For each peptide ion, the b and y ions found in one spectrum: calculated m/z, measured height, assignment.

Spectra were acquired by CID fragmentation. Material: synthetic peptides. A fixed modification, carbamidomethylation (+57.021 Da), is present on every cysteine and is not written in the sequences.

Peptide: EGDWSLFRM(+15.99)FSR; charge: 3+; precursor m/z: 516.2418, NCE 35
(175.119, 13) <y1>
(187.071, 4) <b2>
(205.113, 2) <y3^2+>
(262.151, 67) <y2>
(278.631, 3) <y4^2+>
(302.098, 17) <b3>
(356.682, 363) <y5^2+>
(409.219, 47) <y3>
(430.216, 915) <y6^2+>
(486.758, 573) <y7^2+>
(488.178, 112) <b4>
(530.274, 999) <y8^2+>
(556.255, 114) <y4>
(575.210, 1) <b5>
(623.313, 84) <y9^2+>
(643.287, 5) <b10^2+>
(680.827, 30) <y10^2+>
(688.294, 3) <b6>
(709.338, 7) <y11^2+>
(712.356, 1) <y5>
(835.362, 1) <b7>

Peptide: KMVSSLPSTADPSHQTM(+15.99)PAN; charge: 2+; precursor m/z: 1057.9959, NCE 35
(301.151, 13) <y3>
(359.211, 19) <b3>
(446.243, 7) <b4>
(448.186, 10) <y4>
(501.768, 1) <b10^2+>
(533.275, 27) <b5>
(549.234, 15) <y5>
(557.235, 5) <y10^2+>
(559.282, 2) <b11^2+>
(592.754, 4) <y11^2+>
(643.278, 4) <y12^2+>
(646.359, 343) <b6>
(651.324, 5) <b13^2+>
(677.292, 17) <y6>
(719.853, 14) <b14^2+>
(743.412, 31) <b7>
(783.883, 17) <b15^2+>
(814.351, 43) <y7>
(830.444, 45) <b8>
(834.406, 33) <b16^2+>
(878.894, 11) <y17^2+>
(901.383, 28) <y8>
(907.924, 501) <b17^2+>
(928.428, 19) <y18^2+>
(931.492, 34) <b9>
(956.451, 28) <b18^2+>
(991.969, 366) <b19^2+>
(993.948, 77) <y19^2+>
(998.436, 691) <y9>
(1002.529, 174) <b10>
(1113.463, 95) <y10>
(1117.556, 999) <b11>
(1184.500, 38) <y11>
(1214.609, 23) <b12>
(1285.548, 46) <y12>
(1301.641, 41) <b13>
(1372.580, 32) <y13>
(1438.699, 77) <b14>
(1469.633, 497) <y14>
(1566.758, 66) <b15>
(1582.717, 37) <y15>
(1667.806, 35) <b16>
(1669.749, 18) <y16>
(1756.781, 28) <y17>
(1814.841, 69) <b17>
(1855.849, 7) <y18>
(1986.890, 7) <y19>

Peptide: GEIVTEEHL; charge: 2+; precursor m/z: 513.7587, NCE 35
(187.071, 131) <b2>
(264.127, 1) <y4^2+>
(269.161, 43) <y2>
(300.155, 458) <b3>
(314.650, 3) <y5^2+>
(364.185, 15) <y6^2+>
(398.203, 126) <y3>
(399.224, 470) <b4>
(420.727, 455) <y7^2+>
(448.211, 92) <b8^2+>
(485.248, 8) <y8^2+>
(500.271, 153) <b5>
(527.246, 227) <y4>
(628.294, 999) <y5>
(629.314, 329) <b6>
(727.362, 822) <y6>
(758.357, 28) <b7>
(840.446, 307) <y7>
(895.416, 48) <b8>